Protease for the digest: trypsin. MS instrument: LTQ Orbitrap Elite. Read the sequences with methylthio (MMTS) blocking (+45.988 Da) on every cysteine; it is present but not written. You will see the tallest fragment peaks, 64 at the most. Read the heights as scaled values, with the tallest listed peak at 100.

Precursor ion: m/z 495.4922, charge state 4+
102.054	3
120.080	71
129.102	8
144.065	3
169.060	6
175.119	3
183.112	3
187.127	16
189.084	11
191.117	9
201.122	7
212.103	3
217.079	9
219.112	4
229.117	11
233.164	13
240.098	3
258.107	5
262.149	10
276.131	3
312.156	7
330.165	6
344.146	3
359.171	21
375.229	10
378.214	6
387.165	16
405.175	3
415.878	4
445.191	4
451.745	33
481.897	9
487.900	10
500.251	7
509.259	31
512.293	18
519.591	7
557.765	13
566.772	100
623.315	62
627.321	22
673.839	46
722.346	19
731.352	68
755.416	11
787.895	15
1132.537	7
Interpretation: EGAFLDTLDDFKDHISR
Confidence: 99%
Mods: none | Chemical formula: C87H131N23O30 | Precursor mass error: -1.8 ppm | Protein match: Uncharacterized protein (POCTA_138.1.T0120036, A0A8S1SJL5) | Measured neutral mass: 1977.940 Da
Labelled peaks: y1 175.12 | y2 262.15 | y4 512.29 | y5 627.32 | y6 755.42 | y6²⁺ 378.21 | y7²⁺ 451.75 | y8²⁺ 509.26 | y9 1132.54 | y9²⁺ 566.77 | y10²⁺ 623.32 | y10³⁺ 415.88 | y11²⁺ 673.84 | y12²⁺ 731.35 | y12³⁺ 487.90 | y13²⁺ 787.90 | b3 258.11 | b4 405.18 | y9-H2O²⁺ 557.77 | y12-H2O²⁺ 722.35 | b2-H2O 169.06 | b3-H2O 240.10 | b4-H2O 387.17 | b5-H2O 500.25 | a1 102.05 | internal IS-H2O 183.11 | internal AF-CO 191.12 | internal IS 201.12 | internal AF 219.11 | internal LD 229.12 | internal GAF 276.13 | internal LDT-H2O 312.16 | internal LDT 330.17 | internal LDD 344.15 | internal DTLD 445.19 | Imm-F 120.08